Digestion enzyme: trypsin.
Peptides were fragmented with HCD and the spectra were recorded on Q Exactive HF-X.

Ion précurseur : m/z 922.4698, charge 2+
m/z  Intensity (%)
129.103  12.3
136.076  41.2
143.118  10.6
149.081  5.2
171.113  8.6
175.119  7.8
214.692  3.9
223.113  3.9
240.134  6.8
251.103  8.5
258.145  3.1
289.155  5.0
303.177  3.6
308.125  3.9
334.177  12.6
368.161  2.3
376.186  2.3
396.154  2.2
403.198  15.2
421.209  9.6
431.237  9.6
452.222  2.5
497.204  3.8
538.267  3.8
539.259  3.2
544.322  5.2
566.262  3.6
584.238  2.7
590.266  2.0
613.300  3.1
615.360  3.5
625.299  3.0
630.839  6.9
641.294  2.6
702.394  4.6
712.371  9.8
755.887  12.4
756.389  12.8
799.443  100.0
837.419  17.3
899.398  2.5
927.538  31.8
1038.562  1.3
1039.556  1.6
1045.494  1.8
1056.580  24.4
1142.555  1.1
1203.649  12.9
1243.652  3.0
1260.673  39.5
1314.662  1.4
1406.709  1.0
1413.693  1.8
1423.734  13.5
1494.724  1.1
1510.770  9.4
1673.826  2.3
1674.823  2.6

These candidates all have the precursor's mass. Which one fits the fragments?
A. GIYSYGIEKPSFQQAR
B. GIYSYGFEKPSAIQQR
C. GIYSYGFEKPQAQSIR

B

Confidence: 0.99
Labelled peaks:
* 136.076 = imm(Y)
* 143.118 = a2
* 171.113 = b2
* 175.119 = y1
* 240.134 = internal EK-H2O
* 251.103 = internal YS
* 258.145 = internal EK
* 303.177 = y2
* 308.125 = internal SYG
* 334.177 = b3
* 368.161 = internal YGF
* 403.198 = b4-H2O
* 421.209 = b4
* 431.237 = y3
* 497.204 = internal YGFE
* 544.322 = y4
* 566.262 = b5-H2O
* 613.300 = a6
* 615.360 = y5
* 630.839 = y11++
* 641.294 = b6
* 702.394 = y6
* 712.371 = y12++
* 755.887 = y13++
* 756.389 = y13++ isotope
* 799.443 = y7
* 837.419 = y14++
* 899.398 = b8-H2O
* 927.538 = y8
* 1038.562 = y9-H2O
* 1039.556 = y9-NH3
* 1045.494 = b9
* 1056.580 = y9
* 1142.555 = b10
* 1203.649 = y10
* 1243.652 = y11-NH3
* 1260.673 = y11
* 1406.709 = y12-NH3
* 1423.734 = y12
* 1510.770 = y13
* 1673.826 = y14
* 1674.823 = y14 isotope